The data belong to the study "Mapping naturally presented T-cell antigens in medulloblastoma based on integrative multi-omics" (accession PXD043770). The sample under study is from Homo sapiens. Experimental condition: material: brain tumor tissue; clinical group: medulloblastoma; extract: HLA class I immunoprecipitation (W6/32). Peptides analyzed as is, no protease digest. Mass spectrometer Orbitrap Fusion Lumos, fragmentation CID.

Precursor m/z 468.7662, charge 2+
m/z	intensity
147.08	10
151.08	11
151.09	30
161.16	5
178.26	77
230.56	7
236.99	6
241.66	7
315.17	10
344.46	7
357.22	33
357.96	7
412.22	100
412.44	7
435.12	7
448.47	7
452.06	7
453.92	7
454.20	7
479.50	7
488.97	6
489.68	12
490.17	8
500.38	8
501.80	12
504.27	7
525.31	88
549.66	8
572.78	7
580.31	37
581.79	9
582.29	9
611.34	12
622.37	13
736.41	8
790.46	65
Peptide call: VTRPAPPAQ
Assignment confidence: 99%
Molecular formula: C41H69N13O12 | Matched intensity: 55% | Cleavages seen: 5 of 8 | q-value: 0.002 | Protein: Epsin-2 (EPN2, O95208) | Position in protein: 526-534 | Taxon: Homo sapiens | Observed mass: 935.518 Da | Order taken from the database: V1-T2, P4-A5, P7-A8
Fragment annotation: 147.08 -> y1+, 315.17 -> y3+, 412.22 -> y4+, 580.31 -> y6+, 736.41 -> y7+, 357.22 -> b3+, 525.31 -> b5+, 622.37 -> b6+, 790.46 -> b8+